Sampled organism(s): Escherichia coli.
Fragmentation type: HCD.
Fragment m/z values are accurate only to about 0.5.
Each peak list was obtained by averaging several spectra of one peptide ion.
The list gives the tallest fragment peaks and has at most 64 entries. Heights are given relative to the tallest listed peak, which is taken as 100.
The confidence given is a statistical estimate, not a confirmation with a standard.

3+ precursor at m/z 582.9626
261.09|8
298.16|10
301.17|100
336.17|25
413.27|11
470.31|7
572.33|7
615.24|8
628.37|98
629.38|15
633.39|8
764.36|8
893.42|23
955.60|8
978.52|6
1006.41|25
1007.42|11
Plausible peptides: {"YN[+0.9840]GLPSMEILGQAAPGK": "fairly confident"}
Modified residues: deamidation on N2
Formula: C77H123N19O25S
Calculated monoisotopic mass: 1745.8658 Da
Cleavages seen: 7 of 16
Protein's organism: Escherichia coli
Stretches of unproven order: Y1-G3, L4-S6, G11-A14, P15-K17
Fragment matches: b2-H2O+ at 261.09, y3+ at 301.17, b3+ at 336.17, b6-H2O+ at 615.24, y7+ at 628.37, y7+ M+1 at 629.38, b6+ at 633.39, b7+ at 764.36, b8+ at 893.42, a9+ at 978.52, b9+ at 1006.41, b9+ M+1 at 1007.42